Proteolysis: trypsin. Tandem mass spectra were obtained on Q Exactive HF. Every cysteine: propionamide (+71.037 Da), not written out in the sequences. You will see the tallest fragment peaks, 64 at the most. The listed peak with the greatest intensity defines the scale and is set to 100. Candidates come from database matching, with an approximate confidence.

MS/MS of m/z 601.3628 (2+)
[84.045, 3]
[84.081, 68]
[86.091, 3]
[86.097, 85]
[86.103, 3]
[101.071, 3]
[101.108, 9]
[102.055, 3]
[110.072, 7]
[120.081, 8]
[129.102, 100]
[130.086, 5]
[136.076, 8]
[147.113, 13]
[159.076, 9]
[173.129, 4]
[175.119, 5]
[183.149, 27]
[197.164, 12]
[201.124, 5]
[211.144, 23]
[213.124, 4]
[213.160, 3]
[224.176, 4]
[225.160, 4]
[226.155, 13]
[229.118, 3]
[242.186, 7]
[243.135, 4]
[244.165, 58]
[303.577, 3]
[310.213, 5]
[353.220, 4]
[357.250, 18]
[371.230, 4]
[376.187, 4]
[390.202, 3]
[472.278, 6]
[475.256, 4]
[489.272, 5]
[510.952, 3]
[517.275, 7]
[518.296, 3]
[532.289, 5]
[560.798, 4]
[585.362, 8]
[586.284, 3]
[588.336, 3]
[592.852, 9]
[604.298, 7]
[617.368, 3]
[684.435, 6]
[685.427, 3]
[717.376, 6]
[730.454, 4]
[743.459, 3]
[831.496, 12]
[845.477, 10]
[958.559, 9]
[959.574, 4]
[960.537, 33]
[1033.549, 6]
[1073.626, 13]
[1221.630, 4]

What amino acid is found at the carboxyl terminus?
Lysine (K)

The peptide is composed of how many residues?
10 amino acid residues.

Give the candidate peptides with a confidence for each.
KIEFVLDLPK [confident]

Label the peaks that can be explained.
84.045 (immonium E-H2O) | 84.081 (immonium K-NH3) | 86.097 (immonium L/I) | 101.108 (a1) | 102.055 (immonium E) | 120.081 (immonium F) | 129.102 (y1-H2O) | 130.086 (y1-NH3) | 147.113 (y1) | 183.149 (internal LP-CO) | 201.124 (internal LD-CO) | 211.144 (internal LP) | 213.160 (internal VL) | 224.176 (b2-H2O) | 225.160 (b2-NH3) | 226.155 (y2-H2O) | 229.118 (internal LD) | 242.186 (b2) | 243.135 (internal IE) | 244.165 (y2) | 353.220 (b3-H2O) | 357.250 (y3) | 371.230 (b3) | 376.187 (internal EFV) | 390.202 (internal IEF) | 472.278 (y4) | 475.256 (internal FVLD) | 489.272 (internal IEFV) | 518.296 (b4) | 585.362 (y5) | 592.852 (parent-NH3^2) | 617.368 (b5) | 684.435 (y6) | 730.454 (b6) | 831.496 (y7) | 845.477 (b7) | 958.559 (b8) | 960.537 (y8) | 1073.626 (y9)

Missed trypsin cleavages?
Yes: after K1 (1 in all).

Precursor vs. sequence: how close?
The theoretical m/z is 601.3632, which gives an error of -0.6 ppm.

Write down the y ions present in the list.
y1, y2, y3, y4, y5, y6, y7, y8 and y9.